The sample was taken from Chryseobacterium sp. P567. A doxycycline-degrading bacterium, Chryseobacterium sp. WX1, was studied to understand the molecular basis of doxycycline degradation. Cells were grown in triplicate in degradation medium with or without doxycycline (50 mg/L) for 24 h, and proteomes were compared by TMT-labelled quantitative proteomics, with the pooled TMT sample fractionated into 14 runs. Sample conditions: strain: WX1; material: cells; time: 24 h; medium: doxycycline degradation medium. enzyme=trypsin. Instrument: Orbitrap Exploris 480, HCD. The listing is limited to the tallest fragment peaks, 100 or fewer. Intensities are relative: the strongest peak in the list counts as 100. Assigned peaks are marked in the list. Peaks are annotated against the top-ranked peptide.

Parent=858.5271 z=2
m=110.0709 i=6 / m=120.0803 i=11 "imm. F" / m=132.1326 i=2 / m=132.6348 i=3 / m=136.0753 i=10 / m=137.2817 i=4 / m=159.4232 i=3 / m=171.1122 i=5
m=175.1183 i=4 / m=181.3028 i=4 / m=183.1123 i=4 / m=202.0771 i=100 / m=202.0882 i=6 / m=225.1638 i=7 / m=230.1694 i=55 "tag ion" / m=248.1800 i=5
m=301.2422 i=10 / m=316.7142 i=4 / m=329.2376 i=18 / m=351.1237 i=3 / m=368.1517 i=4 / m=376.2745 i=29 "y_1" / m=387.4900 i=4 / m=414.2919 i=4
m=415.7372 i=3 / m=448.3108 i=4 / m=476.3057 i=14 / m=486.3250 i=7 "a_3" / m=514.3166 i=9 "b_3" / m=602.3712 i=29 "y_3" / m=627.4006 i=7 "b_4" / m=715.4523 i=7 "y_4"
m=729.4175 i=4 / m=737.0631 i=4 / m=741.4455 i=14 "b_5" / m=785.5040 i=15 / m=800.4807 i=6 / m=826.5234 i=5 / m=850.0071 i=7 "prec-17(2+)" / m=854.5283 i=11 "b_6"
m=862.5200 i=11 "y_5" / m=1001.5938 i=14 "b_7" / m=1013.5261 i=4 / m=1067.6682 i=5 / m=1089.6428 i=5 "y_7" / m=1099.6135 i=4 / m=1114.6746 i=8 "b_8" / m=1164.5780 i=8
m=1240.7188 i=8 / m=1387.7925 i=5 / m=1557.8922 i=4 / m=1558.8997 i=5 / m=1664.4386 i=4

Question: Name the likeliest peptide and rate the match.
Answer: [+229.1629]-GNIINIFLPEK[+229.1629]
Estimated confidence: secure
Other candidates: none in contention

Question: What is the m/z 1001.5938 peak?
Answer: The ion b_7 accounts for m/z 1001.5938: the first 7 residues (GNIINIF), charge 1+.

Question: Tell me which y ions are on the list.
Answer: y1, y3, y4, y5 and y7.

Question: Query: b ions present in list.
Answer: b3, b4, b5, b6, b7 and b8.